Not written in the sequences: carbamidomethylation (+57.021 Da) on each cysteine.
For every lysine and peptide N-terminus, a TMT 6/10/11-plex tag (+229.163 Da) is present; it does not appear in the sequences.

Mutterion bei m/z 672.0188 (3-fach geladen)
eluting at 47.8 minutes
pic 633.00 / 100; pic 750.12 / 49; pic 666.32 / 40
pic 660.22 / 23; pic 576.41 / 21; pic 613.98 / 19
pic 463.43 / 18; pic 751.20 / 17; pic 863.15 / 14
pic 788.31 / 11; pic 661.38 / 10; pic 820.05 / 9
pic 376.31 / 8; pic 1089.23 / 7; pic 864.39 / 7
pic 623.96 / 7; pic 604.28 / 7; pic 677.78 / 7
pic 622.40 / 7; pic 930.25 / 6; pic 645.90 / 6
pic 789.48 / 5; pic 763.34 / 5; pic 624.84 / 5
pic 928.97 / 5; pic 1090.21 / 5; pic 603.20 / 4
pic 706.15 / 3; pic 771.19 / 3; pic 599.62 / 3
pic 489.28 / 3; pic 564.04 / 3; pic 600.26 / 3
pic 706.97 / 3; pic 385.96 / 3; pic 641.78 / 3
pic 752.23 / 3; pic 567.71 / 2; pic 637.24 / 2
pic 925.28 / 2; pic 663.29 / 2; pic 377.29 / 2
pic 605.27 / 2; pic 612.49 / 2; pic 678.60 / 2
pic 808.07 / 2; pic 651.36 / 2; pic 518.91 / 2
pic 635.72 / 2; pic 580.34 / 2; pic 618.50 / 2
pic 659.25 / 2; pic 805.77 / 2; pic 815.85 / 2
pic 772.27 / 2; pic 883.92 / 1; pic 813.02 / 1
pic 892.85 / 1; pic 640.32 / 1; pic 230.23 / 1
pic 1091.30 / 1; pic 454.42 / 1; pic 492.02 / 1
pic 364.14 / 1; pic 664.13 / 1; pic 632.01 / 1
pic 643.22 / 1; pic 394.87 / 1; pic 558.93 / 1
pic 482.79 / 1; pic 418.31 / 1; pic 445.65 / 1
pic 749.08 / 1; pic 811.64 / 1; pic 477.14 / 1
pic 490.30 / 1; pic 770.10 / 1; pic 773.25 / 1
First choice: CSSADLPEHQGNLK (almost certain, 99%)
Modified residues: only the fixed ones; Formula: C79[13C]8H142N22[15N]2O28S; Calculated mass: 2013.0355 Da; Precursor error: -0.5 ppm; Bonds covered: 9 of 13; Neutral mass: 2013.035 Da; Order taken from the database: C1-S3, A4-D5, P7-E8
Marked peaks: 463.43 -> y6++, 489.28 -> y2, 490.30 -> y2 iso1, 564.04 -> b3, 576.41 -> y8++, 603.20 -> y3, 613.98 -> b9++, 633.00 -> y9++, 660.22 -> y4, 661.38 -> y4 iso1, 677.78 -> b10++, 706.15 -> b11++, 750.12 -> b5, 751.20 -> b5 iso1, 763.34 -> b12++, 788.31 -> y5, 789.48 -> y5 iso1, 820.05 -> b13++, 863.15 -> b6, 925.28 -> y6, 1089.23 -> b8, 1090.21 -> b8 iso1

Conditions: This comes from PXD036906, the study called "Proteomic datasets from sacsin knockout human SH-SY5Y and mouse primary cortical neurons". In terms of species, the sample is from Mus musculus. The proteins had been digested by trypsin. Fragmentation by CID. Fragment m/z values are accurate only to about 0.5.